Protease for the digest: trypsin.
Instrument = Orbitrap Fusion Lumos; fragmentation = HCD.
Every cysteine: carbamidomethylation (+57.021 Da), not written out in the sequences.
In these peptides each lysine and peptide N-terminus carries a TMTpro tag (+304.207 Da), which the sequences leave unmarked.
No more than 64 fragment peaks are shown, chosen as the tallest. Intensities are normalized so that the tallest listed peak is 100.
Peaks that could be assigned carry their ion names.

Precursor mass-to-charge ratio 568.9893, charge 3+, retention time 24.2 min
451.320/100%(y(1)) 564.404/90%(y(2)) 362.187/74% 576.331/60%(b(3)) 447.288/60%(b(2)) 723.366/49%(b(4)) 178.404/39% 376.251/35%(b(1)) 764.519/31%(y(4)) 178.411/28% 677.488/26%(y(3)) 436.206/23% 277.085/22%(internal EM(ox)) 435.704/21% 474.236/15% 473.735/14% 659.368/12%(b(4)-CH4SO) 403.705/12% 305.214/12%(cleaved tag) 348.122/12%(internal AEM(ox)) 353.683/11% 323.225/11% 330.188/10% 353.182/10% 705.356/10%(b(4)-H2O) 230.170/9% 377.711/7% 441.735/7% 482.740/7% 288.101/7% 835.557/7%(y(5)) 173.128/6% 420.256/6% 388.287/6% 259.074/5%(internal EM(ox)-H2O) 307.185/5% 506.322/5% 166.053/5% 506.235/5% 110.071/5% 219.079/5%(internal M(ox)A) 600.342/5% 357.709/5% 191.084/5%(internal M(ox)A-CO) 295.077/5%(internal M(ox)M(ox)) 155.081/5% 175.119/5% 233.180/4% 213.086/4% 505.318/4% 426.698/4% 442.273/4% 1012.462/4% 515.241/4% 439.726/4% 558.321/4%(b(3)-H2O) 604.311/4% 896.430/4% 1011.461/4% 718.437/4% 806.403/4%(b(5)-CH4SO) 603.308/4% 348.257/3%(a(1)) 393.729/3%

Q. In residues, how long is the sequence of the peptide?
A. 10 amino acid residues.

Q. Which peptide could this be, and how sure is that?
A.
#1 AAEM(ox)M(ox)ASLLK [99%]